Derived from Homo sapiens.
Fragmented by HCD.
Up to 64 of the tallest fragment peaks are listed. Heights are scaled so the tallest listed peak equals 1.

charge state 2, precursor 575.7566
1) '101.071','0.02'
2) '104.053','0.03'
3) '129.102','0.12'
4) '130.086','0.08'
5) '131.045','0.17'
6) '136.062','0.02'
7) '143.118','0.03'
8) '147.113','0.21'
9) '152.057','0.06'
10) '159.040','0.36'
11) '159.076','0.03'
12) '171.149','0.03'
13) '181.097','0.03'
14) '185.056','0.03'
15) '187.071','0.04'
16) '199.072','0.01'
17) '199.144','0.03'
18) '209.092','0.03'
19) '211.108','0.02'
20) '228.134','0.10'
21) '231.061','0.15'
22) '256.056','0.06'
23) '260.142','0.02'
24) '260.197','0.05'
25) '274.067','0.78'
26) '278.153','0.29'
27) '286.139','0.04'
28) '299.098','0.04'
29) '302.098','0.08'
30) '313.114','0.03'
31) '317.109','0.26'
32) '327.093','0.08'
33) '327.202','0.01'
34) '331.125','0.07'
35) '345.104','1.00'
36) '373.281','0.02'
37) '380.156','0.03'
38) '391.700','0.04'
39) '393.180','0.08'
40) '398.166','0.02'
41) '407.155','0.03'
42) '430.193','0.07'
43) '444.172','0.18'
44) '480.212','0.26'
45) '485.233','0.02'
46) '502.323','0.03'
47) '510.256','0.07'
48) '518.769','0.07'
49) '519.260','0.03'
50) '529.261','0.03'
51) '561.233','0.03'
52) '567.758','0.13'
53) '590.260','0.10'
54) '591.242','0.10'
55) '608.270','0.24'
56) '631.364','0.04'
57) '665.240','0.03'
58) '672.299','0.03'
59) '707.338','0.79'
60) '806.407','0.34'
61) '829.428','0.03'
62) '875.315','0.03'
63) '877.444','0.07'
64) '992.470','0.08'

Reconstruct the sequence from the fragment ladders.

Taking the precursor at m/z 575.7566 with its charge of 2+, we get a neutral mass of 1149.499 Da.

y ions: C-terminus first, starting mass water plus a proton (19.018):
y1 147.113: +128.095 = K
y2 278.153: +131.040 = M
y3 393.180: +115.027 = D
y4 480.212: +87.032 = S
y5 608.270: +128.058 = Q
y6 707.338: +99.068 = V
y7 806.407: +99.069 = V
y8 877.444: +71.037 = A
y9 992.470: +115.026 = D
The last y ion falls 158.04 short of MH+, which corresponds to D with the terminal +43.01

In the b series, reading runs from the N-terminus and begins at a proton (1.007):
b1 159.040: +158.033 = D with the terminal +43.01
b2 274.067: +115.027 = D
b3 345.104: +71.037 = A
b4 444.172: +99.068 = V

The peptide matched here is [Carbamyl]-DDAVVQSDMK; its mass is calculated as 1149.497 Da.

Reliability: 0.99
Interpreted peaks: immonium Q 101.07 | immonium M 104.05 | y1-H2O 129.10 | y1-NH3 130.09 | a1 131.05 | y1 147.11 | b1 159.04 | int DA-CO 159.08 | int VV-CO 171.15 | int DA 187.07 | int VV 199.14 | int VQ 228.13 | b2-H2O 256.06 | y2-H2O 260.14 | b2 274.07 | y2 278.15 | int DAV 286.14 | int QSD-H2O 313.11 | a3 317.11 | b3-H2O 327.09 | int VVQ 327.20 | int QSD 331.13 | b3 345.10 | y3 393.18 | int VQSD 430.19 | b4 444.17 | y4 480.21 | y5-H2O 590.26 | y5-NH3 591.24 | y5 608.27 | y6 707.34 | y7 806.41 | y8 877.44 | y9 992.47